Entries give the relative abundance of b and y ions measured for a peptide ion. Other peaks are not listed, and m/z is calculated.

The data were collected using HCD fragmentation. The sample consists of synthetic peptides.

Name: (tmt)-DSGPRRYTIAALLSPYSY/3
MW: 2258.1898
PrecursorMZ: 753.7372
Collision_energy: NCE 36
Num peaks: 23
182.08 773 y1
269.11 814 y2
345.20 360 b1
371.71 10 b5²⁺
432.18 72 y3
432.23 21 b2
449.76 41 b6²⁺
489.25 21 b3
529.23 278 y4
581.81 21 b8²⁺
616.26 41 y5
638.35 31 b9²⁺
673.87 165 b10²⁺
709.39 700 b11²⁺
742.40 51 b5
765.93 999 b12²⁺
822.48 484 b13²⁺
837.45 21 y14²⁺
865.99 690 b14²⁺
914.52 93 b15²⁺
958.01 62 y17²⁺
996.05 134 b16²⁺
1039.57 31 b17²⁺

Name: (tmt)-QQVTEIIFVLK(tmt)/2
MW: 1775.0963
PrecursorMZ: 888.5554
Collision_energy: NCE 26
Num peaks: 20
358.23 629 b1
376.28 999 y1
486.29 460 b2
489.36 809 y2
585.36 699 b3
588.43 440 y3
686.40 240 b4
735.50 669 y4
815.45 589 b5
848.58 579 y5
928.53 699 b6
961.66 370 y6
1041.61 649 b7
1090.71 160 y7
1188.68 370 b8
1191.76 569 y8
1287.75 549 b9
1290.82 220 y9
1400.84 380 b10
1418.88 390 y10

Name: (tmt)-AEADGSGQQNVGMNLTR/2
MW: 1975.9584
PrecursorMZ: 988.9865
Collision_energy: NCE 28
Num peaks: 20
175.12 80 y1
276.17 30 y2
301.21 100 b1
430.25 170 b2
501.29 140 b3
503.29 40 y4
616.31 999 b4
673.34 50 b5
691.36 110 y6
760.37 30 b6
790.42 60 y7
904.47 60 y8
1073.51 50 b9
1187.55 60 b10
1286.62 70 b11
1304.64 50 y12
1361.66 679 y13
1476.69 90 y14
1547.72 50 y15
1676.77 50 y16

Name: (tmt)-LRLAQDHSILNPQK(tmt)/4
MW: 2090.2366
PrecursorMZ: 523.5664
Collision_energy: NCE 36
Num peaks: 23
252.67 20 y2²⁺
301.20 759 y3²⁺
355.21 210 b7³⁺
358.22 20 y4²⁺
376.28 599 y1
384.22 400 b8³⁺
406.27 10 b5²⁺
421.92 50 b9³⁺
459.61 20 b10³⁺
463.78 629 b6²⁺
497.63 50 b11³⁺
504.33 390 y2
532.31 450 b7²⁺
575.83 999 b8²⁺
601.39 739 y3
632.37 340 b9²⁺
688.91 150 b10²⁺
715.43 100 y4
745.94 210 b11²⁺
811.54 20 b5
828.51 20 y5
926.56 90 b6
1063.62 10 b7

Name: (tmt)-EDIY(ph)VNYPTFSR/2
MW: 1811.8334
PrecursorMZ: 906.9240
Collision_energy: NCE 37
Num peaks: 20
175.12 380 y1
262.15 120 y2
359.21 380 b1
409.22 120 y3
474.24 999 b2
492.25 30 y8²⁺
510.27 50 y4
587.32 310 b3
607.32 490 y5
770.38 240 y6
830.35 290 b4
884.43 180 y7
929.42 140 b5
983.49 130 y8
1043.46 330 b6
1206.53 140 b7
1226.52 70 y9
1339.61 180 y10
1454.64 70 y11
1638.73 70 b11

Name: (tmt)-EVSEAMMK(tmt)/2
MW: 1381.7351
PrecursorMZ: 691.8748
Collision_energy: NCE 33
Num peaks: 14
359.21 999 b1
376.28 500 y1
458.28 500 b2
507.32 370 y2
545.31 270 b3
638.36 340 y3
674.36 519 b4
709.39 500 y4
745.39 539 b5
838.44 200 y5
876.43 529 b6
925.47 699 y6
1007.47 320 b7
1024.54 529 y7

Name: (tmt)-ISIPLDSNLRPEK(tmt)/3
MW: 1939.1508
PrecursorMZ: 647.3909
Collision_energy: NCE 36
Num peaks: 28
253.16 20 y2²⁺
301.69 60 y3²⁺
343.25 200 b1
376.28 130 y1
379.74 20 y4²⁺
430.29 250 b2
436.28 40 y5²⁺
493.30 10 y6²⁺
505.32 40 y2
536.82 999 y7²⁺
543.37 380 b3
594.33 30 y8²⁺
602.37 460 y3
669.90 110 b10²⁺
699.40 519 y10²⁺
753.51 50 b5
755.94 80 y11²⁺
782.95 40 b12²⁺
799.46 360 y12²⁺
868.53 320 b6
955.57 30 b7
1069.61 50 b8
1072.63 40 y7
1182.69 20 b9
1187.66 20 y8
1300.74 10 y9
1397.80 150 y10
1597.91 10 y12